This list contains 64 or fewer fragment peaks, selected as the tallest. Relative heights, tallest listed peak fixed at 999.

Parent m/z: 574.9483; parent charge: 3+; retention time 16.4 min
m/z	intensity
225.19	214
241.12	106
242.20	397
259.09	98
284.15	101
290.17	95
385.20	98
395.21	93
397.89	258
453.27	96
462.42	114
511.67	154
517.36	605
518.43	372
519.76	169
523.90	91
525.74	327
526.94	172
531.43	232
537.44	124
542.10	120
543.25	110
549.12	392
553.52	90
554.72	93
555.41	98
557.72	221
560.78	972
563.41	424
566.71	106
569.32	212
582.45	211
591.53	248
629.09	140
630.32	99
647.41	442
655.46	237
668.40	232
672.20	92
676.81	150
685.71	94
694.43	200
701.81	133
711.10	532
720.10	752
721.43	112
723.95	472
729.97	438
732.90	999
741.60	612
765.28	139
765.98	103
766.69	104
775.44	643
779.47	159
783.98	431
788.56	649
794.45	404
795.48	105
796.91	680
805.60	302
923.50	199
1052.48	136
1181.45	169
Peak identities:
741.60: y11(2+)
711.10: b11(2+)
647.41: y5
794.45: y6
242.20: b2
805.60: y12(2+)
397.89: y6(2+)
591.53: y9(2+)
225.19: b2-NH3
569.32: precursor-H2O(3+)
923.50: y7
1181.45: y9
676.81: y10(2+)
1052.48: y8
701.81: b11-H2O(2+)
537.44: y12(3+)
462.42: y7(2+)
795.48: y6 M+1
Top hit: IQEK[Carbamyl]EEEFENTRK
Confidence in the match: toss-up
Competing matches: LQEK[Carbamyl]EEEFENTRK [long shot]
These differ only by I and L, which have the same mass.
Observed mass: 1721.823 Da

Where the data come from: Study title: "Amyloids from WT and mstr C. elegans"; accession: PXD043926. Species sampled: Caenorhabditis elegans. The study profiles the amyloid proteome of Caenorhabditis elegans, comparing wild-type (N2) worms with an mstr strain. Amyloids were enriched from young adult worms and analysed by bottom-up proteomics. Sample conditions: strain: N2; genotype: wild type; material: whole worms; time: young adult; extract: amyloid enrichment (water-recovered, NaCl-precipitated insoluble fraction). Protease: trypsin. Run on Orbitrap Fusion Lumos, fragmented with HCD. Expect fragment mass errors of up to 0.5 m/z.